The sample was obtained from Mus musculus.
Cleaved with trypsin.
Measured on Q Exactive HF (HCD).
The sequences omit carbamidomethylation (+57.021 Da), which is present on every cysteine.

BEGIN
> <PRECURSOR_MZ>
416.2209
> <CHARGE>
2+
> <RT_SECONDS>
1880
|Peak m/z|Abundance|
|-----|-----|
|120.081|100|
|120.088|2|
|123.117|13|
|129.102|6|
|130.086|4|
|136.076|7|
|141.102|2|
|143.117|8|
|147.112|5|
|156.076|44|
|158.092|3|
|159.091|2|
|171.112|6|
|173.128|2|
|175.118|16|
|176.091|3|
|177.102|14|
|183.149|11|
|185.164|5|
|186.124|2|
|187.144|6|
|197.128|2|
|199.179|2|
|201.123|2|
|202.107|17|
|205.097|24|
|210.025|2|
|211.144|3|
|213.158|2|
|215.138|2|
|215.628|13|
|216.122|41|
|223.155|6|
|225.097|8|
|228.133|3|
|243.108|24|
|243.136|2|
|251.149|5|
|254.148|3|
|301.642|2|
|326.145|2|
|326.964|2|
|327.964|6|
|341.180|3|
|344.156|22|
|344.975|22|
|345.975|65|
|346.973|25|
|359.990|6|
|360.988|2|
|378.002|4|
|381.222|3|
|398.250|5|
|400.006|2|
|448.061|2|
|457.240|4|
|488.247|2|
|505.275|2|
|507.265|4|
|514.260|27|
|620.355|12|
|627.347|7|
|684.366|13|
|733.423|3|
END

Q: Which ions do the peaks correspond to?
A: y1 at 156.076, y2 at 243.108, y3 at 344.156, y4 at 457.240, y5 at 514.260, y6 at 627.347, y7 at 684.366, b2 at 205.097, y2-18 at 225.097, y3-18 at 326.145, a2 at 177.102, int. GL-28 at 143.117, int. GL at 171.112, int. IT-28 at 187.144, int. IT-18 at 197.128, int. IT at 215.138, int. GLG at 228.133, Imm-F at 120.081

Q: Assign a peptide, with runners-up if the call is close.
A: FGLGITSH
ID confidence: firm

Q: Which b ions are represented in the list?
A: b2.

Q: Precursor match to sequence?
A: By calculation the m/z is 416.2216, which means an error of -1.7 ppm.

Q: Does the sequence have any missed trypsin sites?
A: Zero missed sites.

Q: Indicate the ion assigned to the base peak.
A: You are looking at Imm-F at m/z 120.081, which corresponds to the immonium ion of phenylalanine.